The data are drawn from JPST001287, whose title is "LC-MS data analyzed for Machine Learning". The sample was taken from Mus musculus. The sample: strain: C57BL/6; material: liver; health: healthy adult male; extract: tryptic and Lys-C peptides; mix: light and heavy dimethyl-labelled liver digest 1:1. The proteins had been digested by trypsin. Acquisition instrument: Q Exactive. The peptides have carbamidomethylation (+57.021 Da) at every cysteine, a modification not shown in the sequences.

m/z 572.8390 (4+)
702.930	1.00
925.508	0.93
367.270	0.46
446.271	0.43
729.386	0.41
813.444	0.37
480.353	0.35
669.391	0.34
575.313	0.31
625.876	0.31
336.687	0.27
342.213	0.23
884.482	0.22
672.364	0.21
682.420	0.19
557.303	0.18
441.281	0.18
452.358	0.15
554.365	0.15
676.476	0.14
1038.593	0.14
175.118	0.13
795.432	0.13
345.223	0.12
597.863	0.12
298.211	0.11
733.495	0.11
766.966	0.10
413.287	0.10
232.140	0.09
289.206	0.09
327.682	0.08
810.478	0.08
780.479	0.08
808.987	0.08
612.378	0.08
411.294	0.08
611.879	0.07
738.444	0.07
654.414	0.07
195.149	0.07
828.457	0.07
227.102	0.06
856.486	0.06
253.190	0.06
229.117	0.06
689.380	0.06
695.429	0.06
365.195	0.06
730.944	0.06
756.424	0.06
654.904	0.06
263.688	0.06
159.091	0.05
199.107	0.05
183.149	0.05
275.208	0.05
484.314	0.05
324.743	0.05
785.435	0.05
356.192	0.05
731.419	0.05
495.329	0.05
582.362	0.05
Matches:
#1 GQK(me2)VLDSGAPIK(me2)IPVGPETLGR (confidence 85%)
Chemical formula: C103H178N28O30 | Precursor error: +0.2 ppm | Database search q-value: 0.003 | Organism: Mus musculus | Residues whose order the peaks leave open: G1-K3, P10-I11
Peak annotations: 175.118 y1+; 199.107 internal PE-CO; 227.102 internal PE; 229.117 internal LD; 232.140 y2+; 327.682 y6-H2O++; 336.687 y6++; 342.213 b3+; 345.223 y3+; 356.192 y7-H2O++; 365.195 y7++; 367.270 internal PIK(me2); 413.287 a4+; 441.281 b4+; 446.271 y4+; 480.353 internal PIK(me2)I; 484.314 internal K(me2)VLD; 554.365 b5+; 557.303 y5-H2O+; 575.313 y5+; 597.863 y11++; 625.876 b12++; 669.391 b6+; 672.364 y6+; 676.476 internal PIK(me2)IPV; 682.420 b13++; 702.930 y13++; 729.386 y7+; 730.944 b14++; 738.444 y14++; 756.424 b7+; 766.966 y15++; 780.479 b15++; 795.432 b8-H2O+; 808.987 b16++; 810.478 y16++; 813.444 b8+; 828.457 y8+; 856.486 a9+; 884.482 b9+; 925.508 y9+; 1038.593 y10+